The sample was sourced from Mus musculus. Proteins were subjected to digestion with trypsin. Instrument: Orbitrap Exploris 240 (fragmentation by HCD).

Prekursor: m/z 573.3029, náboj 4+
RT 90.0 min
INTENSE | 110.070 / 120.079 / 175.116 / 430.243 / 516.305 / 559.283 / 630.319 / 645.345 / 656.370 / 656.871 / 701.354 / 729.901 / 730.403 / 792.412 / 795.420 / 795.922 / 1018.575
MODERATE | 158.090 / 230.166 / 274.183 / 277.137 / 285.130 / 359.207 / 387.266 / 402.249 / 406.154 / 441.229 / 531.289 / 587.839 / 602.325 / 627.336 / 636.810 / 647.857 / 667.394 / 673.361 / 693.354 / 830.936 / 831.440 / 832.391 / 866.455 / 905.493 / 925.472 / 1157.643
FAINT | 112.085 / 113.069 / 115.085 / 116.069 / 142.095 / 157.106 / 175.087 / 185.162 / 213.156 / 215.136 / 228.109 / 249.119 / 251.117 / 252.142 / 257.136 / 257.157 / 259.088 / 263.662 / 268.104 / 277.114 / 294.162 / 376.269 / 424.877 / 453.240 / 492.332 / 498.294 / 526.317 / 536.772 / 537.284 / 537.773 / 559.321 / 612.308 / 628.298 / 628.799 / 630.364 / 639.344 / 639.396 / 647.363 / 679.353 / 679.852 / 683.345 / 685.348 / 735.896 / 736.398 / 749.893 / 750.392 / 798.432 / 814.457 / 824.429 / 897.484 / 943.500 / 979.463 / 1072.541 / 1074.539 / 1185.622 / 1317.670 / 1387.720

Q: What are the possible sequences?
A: [TMT6plex]-EAEAAMFHRLLFEELVR, very strong

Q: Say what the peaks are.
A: {"110.070": "immonium H", "112.085": "immonium R-NH3", "120.079": "immonium F", "157.106": "y1-H2O+", "158.090": "y1-NH3+", "175.116": "y1+", "185.162": "internal LV-CO", "213.156": "internal LV", "230.166": "tag ion", "249.119": "internal FE-CO", "257.136": "internal FH-CO", "257.157": "y2-NH3+", "259.088": "internal EE", "274.183": "y2+", "277.114": "internal FE", "285.130": "internal FH", "294.162": "internal HR", "359.207": "b1+", "387.266": "y3+", "402.249": "a2+", "406.154": "internal FEE", "424.877": "b9+++", "430.243": "b2+", "441.229": "internal FHR", "498.294": "y4-H2O+", "516.305": "y4+", "531.289": "a3+", "559.283": "b3+", "587.839": "y9++", "602.325": "a4+", "612.308": "b4-H2O+", "627.336": "y5-H2O+", "628.298": "b9-NH3++", "628.799": "b9-NH3++ isotope", "630.319": "b4+", "636.810": "b9++", "645.345": "y5+", "647.363": "y10-H2O++", "647.857": "y10-NH3++", "656.370": "y10++", "656.871": "y10++ isotope", "673.361": "a5+", "683.345": "b5-H2O+", "693.354": "b10++", "701.354": "b5+", "729.901": "y11++", "730.403": "y11++ isotope", "749.893": "b11++", "750.392": "b11++ isotope", "792.412": "y6+", "795.420": "y12++", "795.922": "y12++ isotope", "830.936": "y13++", "831.440": "y13++ isotope", "832.391": "b6+", "866.455": "y14++", "905.493": "y7+", "979.463": "b7+", "1018.575": "y8+", "1157.643": "y9-NH3+"}

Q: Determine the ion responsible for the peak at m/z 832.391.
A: That's b6+ at m/z 832.391, in other words the first 6 residues (EAEAAM), charge 1+.